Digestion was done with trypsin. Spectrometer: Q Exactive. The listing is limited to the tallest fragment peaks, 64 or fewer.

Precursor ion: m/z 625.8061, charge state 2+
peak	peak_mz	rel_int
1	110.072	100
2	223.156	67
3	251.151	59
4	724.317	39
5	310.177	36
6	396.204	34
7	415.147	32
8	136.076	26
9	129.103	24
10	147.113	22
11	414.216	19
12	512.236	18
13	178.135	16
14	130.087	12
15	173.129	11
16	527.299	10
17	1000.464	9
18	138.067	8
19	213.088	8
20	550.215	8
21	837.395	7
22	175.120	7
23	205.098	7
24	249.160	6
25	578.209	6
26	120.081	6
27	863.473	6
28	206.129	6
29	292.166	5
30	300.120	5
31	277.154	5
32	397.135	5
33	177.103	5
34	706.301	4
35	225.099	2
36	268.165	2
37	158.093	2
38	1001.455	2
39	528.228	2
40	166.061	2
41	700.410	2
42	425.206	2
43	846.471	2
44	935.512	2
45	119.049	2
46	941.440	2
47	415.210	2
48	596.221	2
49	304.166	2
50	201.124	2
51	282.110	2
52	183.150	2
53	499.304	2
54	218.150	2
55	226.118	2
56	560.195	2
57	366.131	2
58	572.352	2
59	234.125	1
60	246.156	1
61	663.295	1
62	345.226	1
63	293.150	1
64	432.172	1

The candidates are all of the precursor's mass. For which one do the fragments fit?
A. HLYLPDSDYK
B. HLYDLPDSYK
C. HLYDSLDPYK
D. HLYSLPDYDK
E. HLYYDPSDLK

HLYLPDSDYK, listed as A.

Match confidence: secure, 99%
Annotation: {"110.07": "imm H", "223.16": "a2", "251.15": "b2", "724.32": "y6", "310.18": "y2", "396.20": "b3-H2O", "415.15": "int PDSD", "136.08": "imm Y", "129.10": "y1-H2O", "147.11": "y1", "414.22": "b3", "512.24": "y4", "130.09": "y1-NH3", "527.30": "b4", "1000.46": "y8", "213.09": "int PD", "837.40": "y7", "249.16": "int LY-CO", "578.21": "int PDSDY", "292.17": "y2-H2O", "300.12": "int PDS", "277.15": "int LY", "706.30": "y6-H2O", "425.21": "y3", "941.44": "b8", "282.11": "int PDS-H2O", "499.30": "a4", "366.13": "int SDY", "293.15": "y2-NH3"}